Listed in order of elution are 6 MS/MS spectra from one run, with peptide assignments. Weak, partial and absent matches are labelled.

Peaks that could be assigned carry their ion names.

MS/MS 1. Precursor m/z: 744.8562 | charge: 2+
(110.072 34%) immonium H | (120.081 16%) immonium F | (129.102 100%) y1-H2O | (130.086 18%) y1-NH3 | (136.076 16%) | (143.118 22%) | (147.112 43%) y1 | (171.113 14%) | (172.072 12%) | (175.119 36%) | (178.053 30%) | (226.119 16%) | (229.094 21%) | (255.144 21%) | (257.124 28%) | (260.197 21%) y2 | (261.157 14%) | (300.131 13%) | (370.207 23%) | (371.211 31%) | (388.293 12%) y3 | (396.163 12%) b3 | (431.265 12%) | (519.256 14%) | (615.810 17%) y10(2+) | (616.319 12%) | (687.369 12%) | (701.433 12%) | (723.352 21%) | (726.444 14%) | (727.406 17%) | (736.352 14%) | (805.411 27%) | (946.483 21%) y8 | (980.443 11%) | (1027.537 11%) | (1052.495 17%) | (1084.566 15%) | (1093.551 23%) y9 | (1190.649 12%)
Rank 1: (+43.01)-TNHFDNVDDKIK (confidence 0.85)
PTMs: carbamylation on the N-terminus
Elemental formula: C63H97N19O23
Precursor mass error: -1.8 ppm
Explained intensity: 38%
Neutral mass: 1487.698 Da

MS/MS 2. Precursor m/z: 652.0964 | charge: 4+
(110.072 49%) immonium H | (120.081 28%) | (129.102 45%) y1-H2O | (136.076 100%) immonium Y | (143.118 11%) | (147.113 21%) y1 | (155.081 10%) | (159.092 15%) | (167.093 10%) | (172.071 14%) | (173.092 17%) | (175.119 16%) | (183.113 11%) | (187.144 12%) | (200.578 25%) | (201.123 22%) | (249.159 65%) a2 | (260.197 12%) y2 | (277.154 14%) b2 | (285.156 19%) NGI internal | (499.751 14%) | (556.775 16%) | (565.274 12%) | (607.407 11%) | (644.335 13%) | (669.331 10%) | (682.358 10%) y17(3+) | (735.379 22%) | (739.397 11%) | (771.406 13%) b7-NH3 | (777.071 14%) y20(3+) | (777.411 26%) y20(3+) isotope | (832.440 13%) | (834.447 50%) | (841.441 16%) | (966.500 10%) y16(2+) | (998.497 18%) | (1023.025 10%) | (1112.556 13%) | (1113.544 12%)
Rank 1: LYNGILNH(+57.02)VQEHEAHSVPLHLK (confidence 0.10); alternatively LYNGILNHVQEHEAH(+57.02)SVPLHLK (confidence 0.10); alternatively LYNGILNHVQEH(+57.02)EAHSVPLHLK (confidence 0.10); alternatively LYNGILNHVQEHEAHSVPLH(+57.02)LK (confidence 0.05)
Localization is not certain.
Neutral mass: 2604.356 Da

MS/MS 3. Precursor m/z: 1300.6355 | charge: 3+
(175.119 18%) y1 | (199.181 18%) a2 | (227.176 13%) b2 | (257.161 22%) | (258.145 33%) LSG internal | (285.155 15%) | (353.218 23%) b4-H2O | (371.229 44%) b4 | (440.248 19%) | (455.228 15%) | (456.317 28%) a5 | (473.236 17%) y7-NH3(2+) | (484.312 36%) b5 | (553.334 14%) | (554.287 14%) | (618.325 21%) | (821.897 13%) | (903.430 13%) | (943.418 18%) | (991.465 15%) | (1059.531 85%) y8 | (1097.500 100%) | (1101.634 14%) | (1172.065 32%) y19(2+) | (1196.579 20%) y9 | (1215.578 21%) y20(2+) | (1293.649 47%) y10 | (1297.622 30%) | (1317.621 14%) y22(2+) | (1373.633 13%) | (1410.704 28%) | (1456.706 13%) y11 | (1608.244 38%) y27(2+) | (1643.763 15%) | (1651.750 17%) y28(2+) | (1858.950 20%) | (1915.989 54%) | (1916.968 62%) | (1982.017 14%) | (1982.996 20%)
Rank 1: LLSGILSPNQNQGFSPQNAQYGQYPHPQQQFQQR picked at isotope +1 (confidence 0.85)
PTMs: none
Elemental formula: C172H256N52O53
Explained intensity: 49%
Neutral mass: 3898.885 Da (M+1 peak)

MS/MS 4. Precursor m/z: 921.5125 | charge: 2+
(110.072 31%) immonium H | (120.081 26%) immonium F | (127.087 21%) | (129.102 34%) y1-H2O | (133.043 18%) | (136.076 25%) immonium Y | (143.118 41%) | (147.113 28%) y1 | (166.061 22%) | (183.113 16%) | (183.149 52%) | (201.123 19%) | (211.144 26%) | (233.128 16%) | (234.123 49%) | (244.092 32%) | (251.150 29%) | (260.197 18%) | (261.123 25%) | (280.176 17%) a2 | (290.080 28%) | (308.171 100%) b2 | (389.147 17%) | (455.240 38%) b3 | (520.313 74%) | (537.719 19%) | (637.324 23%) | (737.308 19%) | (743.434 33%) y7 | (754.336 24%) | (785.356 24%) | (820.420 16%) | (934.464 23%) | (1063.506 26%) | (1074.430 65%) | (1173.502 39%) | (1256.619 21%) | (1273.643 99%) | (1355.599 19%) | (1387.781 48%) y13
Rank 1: IH(+57.02)FPLVTYAPVISAEK (confidence 0.20); alternatively (+57.02)-IHFPLVTYAPVISAEK (confidence 0.15)
Localization is not certain.
Neutral mass: 1841.010 Da

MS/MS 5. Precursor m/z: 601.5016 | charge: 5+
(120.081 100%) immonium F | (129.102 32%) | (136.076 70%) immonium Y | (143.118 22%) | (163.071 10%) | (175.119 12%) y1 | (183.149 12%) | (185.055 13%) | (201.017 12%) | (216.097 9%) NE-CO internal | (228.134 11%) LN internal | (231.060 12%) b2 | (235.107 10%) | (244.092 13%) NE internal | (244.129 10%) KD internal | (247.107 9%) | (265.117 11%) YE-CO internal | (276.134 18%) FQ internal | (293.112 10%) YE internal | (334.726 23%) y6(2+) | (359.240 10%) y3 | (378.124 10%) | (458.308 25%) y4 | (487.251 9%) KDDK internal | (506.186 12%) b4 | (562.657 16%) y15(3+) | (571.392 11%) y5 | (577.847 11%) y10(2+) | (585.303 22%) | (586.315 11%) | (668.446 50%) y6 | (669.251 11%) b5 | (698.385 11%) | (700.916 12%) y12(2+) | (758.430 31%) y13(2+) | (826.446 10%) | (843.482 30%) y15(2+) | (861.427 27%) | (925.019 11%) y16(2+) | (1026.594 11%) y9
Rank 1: DDFQYELNEYGIDFVKDDKPIVLAR picked at isotope +1 (confidence 0.98)
PTMs: none
Elemental formula: C137H204N32O44
Explained intensity: 72%
Neutral mass: 3002.472 Da (M+1 peak)

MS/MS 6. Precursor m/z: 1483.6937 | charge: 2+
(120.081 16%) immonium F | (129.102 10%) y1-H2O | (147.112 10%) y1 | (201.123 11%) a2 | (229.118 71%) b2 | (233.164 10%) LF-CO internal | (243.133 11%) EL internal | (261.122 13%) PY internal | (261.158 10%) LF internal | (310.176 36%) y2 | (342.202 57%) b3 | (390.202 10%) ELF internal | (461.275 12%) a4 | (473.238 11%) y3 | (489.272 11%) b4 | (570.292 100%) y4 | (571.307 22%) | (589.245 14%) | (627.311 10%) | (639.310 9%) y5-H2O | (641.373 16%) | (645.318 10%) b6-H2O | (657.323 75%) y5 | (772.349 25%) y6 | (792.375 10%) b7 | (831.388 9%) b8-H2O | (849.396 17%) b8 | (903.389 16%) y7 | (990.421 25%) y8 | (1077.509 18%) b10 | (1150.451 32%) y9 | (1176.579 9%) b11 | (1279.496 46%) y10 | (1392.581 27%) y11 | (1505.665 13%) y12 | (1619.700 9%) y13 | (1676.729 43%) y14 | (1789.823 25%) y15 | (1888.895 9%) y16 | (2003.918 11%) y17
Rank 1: VELFSSEGLDVLGNLIEC(+57.02)SMDSPYYK picked at isotope +1 (confidence 0.99)
PTMs: carbamidomethylation on C18
Elemental formula: C131H201N29O45S2
Explained intensity: 93%
Neutral mass: 2965.373 Da (M+1 peak)

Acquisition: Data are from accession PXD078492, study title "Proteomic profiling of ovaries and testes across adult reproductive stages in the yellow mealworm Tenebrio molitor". The biological source of the sample is Tenebrio molitor. Conditions of this sample: material: ovary; time: 1 days post-eclosion. Digest: trypsin. Instrument: Q Exactive HF; fragmentation: HCD.